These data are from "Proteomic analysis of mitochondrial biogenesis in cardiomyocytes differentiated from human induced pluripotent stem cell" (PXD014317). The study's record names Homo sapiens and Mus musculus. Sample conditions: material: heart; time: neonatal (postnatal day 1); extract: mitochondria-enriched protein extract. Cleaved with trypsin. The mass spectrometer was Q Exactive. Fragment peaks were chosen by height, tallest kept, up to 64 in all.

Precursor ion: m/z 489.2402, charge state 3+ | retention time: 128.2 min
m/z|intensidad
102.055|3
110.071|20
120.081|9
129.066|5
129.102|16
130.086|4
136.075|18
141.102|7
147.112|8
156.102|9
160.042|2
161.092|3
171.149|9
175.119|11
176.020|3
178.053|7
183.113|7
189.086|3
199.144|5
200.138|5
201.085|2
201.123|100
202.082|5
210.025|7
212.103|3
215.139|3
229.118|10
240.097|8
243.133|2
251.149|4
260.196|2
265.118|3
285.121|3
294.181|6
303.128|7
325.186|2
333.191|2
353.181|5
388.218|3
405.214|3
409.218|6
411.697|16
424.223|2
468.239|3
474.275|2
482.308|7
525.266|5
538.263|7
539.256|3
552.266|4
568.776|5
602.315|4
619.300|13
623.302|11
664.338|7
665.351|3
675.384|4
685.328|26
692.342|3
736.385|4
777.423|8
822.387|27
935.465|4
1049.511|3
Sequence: DITSNIHFEAYR
How sure: 0.99
Modified residues: none
Theoretical neutral mass: 1464.6997 Da
Precursor error: -0.7 ppm
Bond coverage: 9 of 11
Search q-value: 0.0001
Taxon: Mus musculus
Measured neutral mass: 1464.699 Da
Fragment ions: 102.06 is imm E, 110.07 is imm H, 120.08 is imm F, 136.08 is imm Y, 161.09 is int(TS-CO), 175.12 is y1, 189.09 is int(TS), 201.09 is int(EA), 201.12 is a2, 202.08 is int(SN), 215.14 is int(IT), 229.12 is b2, 251.15 is int(IH), 285.12 is int(TSN-H2O), 303.13 is int(TSN), 409.22 is y3, 411.70 is y6²⁺, 468.24 is y7²⁺, 525.27 is y8²⁺, 538.26 is y4, 568.78 is y9²⁺, 619.30 is y10²⁺, 685.33 is y5, 822.39 is y6, 935.47 is y7, 1049.51 is y8